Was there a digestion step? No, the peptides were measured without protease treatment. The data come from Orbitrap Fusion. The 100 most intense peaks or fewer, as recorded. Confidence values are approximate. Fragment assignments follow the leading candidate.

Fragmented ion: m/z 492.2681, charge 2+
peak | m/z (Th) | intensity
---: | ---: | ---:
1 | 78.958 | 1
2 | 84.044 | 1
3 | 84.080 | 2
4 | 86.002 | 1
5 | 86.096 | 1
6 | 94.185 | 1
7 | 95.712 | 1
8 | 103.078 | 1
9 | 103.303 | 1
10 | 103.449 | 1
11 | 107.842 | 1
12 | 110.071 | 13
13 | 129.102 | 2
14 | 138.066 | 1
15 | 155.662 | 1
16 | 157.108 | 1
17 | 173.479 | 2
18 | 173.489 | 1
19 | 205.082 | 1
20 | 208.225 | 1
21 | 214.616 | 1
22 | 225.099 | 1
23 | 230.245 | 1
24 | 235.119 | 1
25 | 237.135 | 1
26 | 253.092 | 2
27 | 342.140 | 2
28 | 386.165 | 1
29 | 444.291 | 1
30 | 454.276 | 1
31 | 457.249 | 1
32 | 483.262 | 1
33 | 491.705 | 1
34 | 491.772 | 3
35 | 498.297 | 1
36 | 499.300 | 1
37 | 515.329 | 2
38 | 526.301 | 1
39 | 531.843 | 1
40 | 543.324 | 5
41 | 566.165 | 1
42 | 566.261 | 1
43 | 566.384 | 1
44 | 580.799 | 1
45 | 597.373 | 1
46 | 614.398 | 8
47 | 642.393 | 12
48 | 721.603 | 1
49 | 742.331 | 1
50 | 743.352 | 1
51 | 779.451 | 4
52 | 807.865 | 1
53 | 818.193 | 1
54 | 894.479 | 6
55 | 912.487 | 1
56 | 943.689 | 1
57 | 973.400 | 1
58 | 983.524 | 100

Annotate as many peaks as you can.
mz,ion
205.082,y2 +DA
342.140,y3 +H
543.324,b5
642.393,b6 +V
779.451,b7 +H
894.479,b8 +D
454.276,b4-H2O
526.301,b5-NH3
515.329,a5
614.398,a6
483.262,prec-H2O 2+
983.524,prec
86.096,imm L/I
110.071,imm H

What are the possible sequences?
RTLTAVHDA, confident